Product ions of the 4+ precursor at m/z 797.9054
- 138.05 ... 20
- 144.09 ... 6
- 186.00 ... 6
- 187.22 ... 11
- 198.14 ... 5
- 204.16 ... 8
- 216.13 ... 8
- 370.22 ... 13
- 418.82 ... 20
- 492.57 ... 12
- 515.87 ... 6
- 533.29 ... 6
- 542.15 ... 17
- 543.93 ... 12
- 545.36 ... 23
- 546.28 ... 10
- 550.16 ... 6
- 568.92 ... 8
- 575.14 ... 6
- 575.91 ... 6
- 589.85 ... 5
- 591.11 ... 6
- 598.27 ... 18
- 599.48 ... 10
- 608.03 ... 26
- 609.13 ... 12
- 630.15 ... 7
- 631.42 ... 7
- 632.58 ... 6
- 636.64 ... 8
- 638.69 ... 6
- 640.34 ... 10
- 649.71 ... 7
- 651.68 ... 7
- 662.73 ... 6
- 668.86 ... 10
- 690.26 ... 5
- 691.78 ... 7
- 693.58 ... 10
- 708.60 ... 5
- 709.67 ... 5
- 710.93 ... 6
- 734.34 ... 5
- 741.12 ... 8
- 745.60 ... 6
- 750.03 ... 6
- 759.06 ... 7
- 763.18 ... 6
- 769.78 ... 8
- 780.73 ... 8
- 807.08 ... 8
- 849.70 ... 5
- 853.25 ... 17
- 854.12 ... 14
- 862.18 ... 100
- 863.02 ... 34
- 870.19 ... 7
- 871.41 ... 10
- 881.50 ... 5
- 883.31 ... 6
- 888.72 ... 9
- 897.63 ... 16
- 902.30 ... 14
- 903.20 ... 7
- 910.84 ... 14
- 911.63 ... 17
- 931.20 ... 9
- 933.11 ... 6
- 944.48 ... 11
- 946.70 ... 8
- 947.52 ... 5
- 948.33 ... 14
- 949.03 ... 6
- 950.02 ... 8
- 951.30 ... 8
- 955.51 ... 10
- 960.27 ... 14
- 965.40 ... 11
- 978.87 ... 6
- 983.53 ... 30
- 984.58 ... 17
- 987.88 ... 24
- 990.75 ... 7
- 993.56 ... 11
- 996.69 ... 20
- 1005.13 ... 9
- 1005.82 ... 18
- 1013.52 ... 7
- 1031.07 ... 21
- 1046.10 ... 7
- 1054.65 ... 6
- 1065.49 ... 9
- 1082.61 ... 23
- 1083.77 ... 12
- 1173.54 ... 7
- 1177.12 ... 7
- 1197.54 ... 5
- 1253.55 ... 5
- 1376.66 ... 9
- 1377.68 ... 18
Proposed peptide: LTSSRPPPFVNTAPQGGRKS(ph)PSRPNSSASK
Confidence in the match: 95%
PTMs: phosphorylation on S20
Precursor error: +1.2 ppm
Explained intensity: 41%
Cleavages seen: 10 of 29
Taxon: Mus musculus
Peak labels:
| m/z | ion |
|---|---|
| 187.22 | a2 |
| 216.13 | y2-H2O |
| 370.22 | b7^2+ |
| 418.82 | b8^2+ |
| 492.57 | b9^2+ |
| 515.87 | y10^2+ |
| 542.15 | b10^2+ |
| 545.36 | b5 |
| 546.28 | b5 13C |
| 608.03 | y17^3+ |
| 690.26 | y7 |
| 862.18 | y17-H3PO4^2+ or y16^2+ |
| 897.63 | y18-H3PO4^2+ |
| 910.84 | y17^2+ |
| 946.70 | y18^2+ |
| 948.33 | y19-H3PO4^2+ |
| 955.51 | a9 |
| 983.53 | b9 |
| 984.58 | b9 13C |
| 996.69 | b19^2+ |
| 1005.13 | y20-H3PO4^2+ |
| 1013.52 | y10-NH3 |
| 1031.07 | b20-H3PO4^2+ |
| 1065.49 | b10-NH3 |
| 1082.61 | b10 |
| 1083.77 | b10 13C |
| 1197.54 | y11 |

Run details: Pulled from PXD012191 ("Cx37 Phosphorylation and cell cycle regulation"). The biological source of the sample is Mus musculus. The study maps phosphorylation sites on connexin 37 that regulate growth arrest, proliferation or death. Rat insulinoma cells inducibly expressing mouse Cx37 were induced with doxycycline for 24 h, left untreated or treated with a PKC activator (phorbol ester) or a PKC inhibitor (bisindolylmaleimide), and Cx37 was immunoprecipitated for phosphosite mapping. Experimental condition: strain: iRin37-WT (rat insulinoma cell line); material: cells, immunoprecipitated Cx37 gel band; genotype: doxycycline-inducible wild type Cx37; time: 24 h doxycycline induction; extract: Cx37 immunoprecipitation, in-gel trypsin digest. Spectra from Orbitrap Fusion Lumos. Fragments were measured at unit resolution, so match them within 0.5 m/z.